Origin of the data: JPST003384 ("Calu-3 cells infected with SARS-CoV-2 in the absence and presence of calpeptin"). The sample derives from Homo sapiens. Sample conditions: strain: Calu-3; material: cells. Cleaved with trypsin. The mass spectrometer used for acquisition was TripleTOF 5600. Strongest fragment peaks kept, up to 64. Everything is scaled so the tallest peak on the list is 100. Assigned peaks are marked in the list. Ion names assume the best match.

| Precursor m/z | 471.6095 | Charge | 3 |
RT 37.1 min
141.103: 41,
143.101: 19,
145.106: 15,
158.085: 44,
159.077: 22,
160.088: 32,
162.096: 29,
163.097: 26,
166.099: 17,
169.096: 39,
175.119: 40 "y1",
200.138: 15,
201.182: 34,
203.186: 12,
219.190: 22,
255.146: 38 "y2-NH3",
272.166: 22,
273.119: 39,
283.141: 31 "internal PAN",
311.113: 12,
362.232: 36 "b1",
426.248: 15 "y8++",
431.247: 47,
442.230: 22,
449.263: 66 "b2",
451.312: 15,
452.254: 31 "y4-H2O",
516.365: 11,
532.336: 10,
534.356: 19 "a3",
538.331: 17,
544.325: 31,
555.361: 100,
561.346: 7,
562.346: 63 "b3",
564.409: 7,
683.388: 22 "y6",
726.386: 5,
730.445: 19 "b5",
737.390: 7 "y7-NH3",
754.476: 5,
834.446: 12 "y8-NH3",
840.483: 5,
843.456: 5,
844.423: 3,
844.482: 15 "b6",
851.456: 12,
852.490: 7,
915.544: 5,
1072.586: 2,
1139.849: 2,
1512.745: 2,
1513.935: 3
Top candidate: [iTRAQ8plex]-GSLPANVPTPR (0.99)
Chemical formula: C55[13C]7H105N18[15N]O18
Theoretical neutral mass: 1411.8090 Da
Matched intensity: 35%
Bond coverage: 6 of 10
Protein: Cleavage stimulation factor subunit 2 (CSTF2, P33240)
Location: 309-319
Taxon: Homo sapiens
Order not shown by the fragments: P4-A5, V7-P10